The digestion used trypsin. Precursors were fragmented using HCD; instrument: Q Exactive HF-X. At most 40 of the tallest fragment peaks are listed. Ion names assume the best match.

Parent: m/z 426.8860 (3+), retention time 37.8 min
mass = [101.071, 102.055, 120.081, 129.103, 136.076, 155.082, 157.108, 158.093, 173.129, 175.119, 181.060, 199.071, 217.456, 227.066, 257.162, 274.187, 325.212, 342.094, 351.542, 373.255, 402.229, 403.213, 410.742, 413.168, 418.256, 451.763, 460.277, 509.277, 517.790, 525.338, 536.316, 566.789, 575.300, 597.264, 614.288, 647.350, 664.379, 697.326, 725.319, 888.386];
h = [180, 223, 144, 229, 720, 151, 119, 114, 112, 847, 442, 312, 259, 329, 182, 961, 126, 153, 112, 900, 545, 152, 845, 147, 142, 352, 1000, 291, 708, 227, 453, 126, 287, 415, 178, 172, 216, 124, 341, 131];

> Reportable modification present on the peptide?
None to report.

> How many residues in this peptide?
The peptide is 10 residues long.

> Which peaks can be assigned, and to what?
y1 (175.119), y2 (274.187), y3 (373.255), y4 (536.316), y5 (664.379), y6(2+) (410.742), y7(2+) (460.277), y8(2+) (517.790), y9(2+) (575.300), y1-H2O (157.108), y1-NH3 (158.093), y2-NH3 (257.162), y5-NH3 (647.350), y6-NH3(2+) (402.229), y7-NH3(2+) (451.763), y8-NH3(2+) (509.277), y9-NH3(2+) (566.789), b2-H2O (227.066), b3-H2O (342.094), b5-H2O (597.264), b6-H2O (725.319), b7-H2O (888.386), a1 (102.055), imm. Q (101.071), imm. Y (136.076)

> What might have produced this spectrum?
EDDVRQYVVR - 99%

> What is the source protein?
Small ribosomal subunit protein eS6 (Rps6, P62754), residues 150 to 159.

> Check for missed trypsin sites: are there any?
1, C-terminal to R5.